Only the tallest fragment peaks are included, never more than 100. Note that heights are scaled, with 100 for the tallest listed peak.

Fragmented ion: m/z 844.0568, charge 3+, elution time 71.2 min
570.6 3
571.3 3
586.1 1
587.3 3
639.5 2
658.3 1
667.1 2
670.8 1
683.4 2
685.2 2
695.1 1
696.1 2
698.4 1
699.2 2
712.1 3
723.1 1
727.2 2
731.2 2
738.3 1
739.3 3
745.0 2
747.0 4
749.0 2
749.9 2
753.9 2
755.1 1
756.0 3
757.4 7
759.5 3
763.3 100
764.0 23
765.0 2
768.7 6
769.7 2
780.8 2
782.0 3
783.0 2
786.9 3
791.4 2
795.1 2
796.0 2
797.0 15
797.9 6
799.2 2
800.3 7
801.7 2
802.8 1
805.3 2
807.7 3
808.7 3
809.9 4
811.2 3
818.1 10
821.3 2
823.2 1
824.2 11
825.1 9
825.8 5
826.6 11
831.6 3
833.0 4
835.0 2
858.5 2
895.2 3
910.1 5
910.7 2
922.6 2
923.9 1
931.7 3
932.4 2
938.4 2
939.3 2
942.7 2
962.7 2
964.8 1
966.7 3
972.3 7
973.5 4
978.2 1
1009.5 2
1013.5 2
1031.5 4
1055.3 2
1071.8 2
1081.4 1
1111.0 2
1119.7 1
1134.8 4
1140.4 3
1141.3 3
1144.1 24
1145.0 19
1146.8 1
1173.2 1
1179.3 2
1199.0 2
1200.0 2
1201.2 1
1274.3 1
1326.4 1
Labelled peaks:
972.3	y10
739.3	y15 2+
797.0	y16 2+ +N(deam)
910.1	y18 2+ +IL
1144.1	y22 2+
763.3	y22 3+
712.1	b7
1111.0	b23 2+
Possible identities:
  DGAPEEIILN(deam)SHLPADSSGGDGSYK [highly likely]
Mods: deamidation on N10; Mass error: -0.8 ppm; Matched intensity: 35%; Protein: Uncharacterized protein (A0A220K8I7); Location: 385-409; Residues whose order the peaks leave open: D1-A3, P4-I7, S11-A15, D16-S23, Y24-K25

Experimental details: The analysed material came from Pieris rapae rapae. Protein digestion was performed with trypsin. Acquired on Orbitrap Fusion Lumos with CID. Fragment m/z values are accurate only to about 0.5.